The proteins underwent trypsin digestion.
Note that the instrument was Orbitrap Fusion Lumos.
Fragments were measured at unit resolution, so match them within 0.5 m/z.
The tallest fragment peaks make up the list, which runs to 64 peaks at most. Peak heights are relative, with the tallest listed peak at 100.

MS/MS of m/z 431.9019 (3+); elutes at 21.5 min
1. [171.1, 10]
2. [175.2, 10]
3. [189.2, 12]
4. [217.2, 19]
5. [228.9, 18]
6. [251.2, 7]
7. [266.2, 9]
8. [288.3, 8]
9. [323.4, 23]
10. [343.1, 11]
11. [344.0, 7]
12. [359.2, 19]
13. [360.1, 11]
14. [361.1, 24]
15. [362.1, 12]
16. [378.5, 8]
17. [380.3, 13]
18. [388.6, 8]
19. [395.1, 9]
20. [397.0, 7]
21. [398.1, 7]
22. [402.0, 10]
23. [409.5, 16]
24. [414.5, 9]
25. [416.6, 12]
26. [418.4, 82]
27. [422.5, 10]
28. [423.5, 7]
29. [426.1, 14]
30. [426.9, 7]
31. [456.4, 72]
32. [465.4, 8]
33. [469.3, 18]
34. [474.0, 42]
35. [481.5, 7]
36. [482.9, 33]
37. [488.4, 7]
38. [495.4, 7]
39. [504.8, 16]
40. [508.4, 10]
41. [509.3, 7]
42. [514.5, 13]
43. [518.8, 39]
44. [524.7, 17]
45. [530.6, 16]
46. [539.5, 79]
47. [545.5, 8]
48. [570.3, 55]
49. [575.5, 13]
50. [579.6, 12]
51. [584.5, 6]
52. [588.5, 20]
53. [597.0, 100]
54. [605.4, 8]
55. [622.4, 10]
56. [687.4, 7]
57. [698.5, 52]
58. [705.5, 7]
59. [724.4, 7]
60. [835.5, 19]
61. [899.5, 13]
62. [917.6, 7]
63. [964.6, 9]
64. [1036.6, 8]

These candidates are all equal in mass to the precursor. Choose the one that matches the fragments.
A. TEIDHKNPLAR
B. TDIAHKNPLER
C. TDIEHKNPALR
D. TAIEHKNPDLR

Option C: TDIEHKNPALR.

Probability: 99%
Annotated peaks: 175.2 (y1) | 189.2 (a2) | 217.2 (b2) | 228.9 (y4²⁺) | 288.3 (y2) | 359.2 (y3) | 418.4 (y7²⁺) | 426.1 (precursor-H2O³⁺) | 456.4 (y4) | 474.0 (y8-H2O²⁺) | 482.9 (y8²⁺) | 539.5 (y9²⁺) | 570.3 (y5) | 597.0 (y10²⁺) | 698.5 (y6) | 724.4 (b6) | 835.5 (y7) | 964.6 (y8)